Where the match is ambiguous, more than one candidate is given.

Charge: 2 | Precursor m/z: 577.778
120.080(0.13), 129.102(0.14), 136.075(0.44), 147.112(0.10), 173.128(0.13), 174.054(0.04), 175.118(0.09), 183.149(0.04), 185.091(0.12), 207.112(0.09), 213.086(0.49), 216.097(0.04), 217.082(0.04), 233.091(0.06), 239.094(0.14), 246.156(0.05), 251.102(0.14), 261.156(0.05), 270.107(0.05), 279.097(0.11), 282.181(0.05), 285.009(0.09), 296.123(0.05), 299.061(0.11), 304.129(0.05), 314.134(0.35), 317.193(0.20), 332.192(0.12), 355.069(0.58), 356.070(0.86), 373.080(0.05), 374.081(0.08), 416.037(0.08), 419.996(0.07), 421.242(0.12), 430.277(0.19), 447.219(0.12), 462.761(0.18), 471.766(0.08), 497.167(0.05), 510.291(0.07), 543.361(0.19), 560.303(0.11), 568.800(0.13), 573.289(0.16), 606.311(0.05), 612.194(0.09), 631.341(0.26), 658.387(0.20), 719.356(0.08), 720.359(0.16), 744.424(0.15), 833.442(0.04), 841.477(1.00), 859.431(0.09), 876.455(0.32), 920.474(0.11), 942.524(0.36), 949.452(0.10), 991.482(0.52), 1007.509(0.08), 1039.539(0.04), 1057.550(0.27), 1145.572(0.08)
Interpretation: YDW[Dioxidation]DLLAAR
Confidence in the match: high
Other contenders: none close
Molecular formula: C52H75N13O17; Theoretical neutral mass: 1153.5404 Da; Bond coverage: 8 of 8; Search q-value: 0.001; From protein: 116 kDa U5 small nuclear ribonucleoprotein component (EFTUD2, Q15029); Residues: 722-730; Observed mass: 1153.541 Da; Order taken from the database: none
Fragment matches: 175.118 (y1) | 246.156 (y2) | 317.193 (y3) | 430.277 (y4) | 543.361 (y5) | 658.387 (y6) | 876.455 (y7) | 991.482 (y8) | 279.097 (b2) | 497.167 (b3) | 612.194 (b4) | 859.431 (y7-NH3) | 251.102 (a2) | 136.075 (immonium Y)

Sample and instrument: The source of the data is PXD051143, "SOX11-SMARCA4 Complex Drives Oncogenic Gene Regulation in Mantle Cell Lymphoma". The sample is from Homo sapiens. The sample: strain: JVM2; material: nuclear protein extract; genotype: BioID2 only (control); treatment: doxycycline 0.1 ug/mL and biotin 50 uM; time: 24 h; extract: streptavidin pull-down of biotinylated proteins. Protein cleavage by trypsin. Run on Orbitrap Fusion Lumos, fragmented with HCD.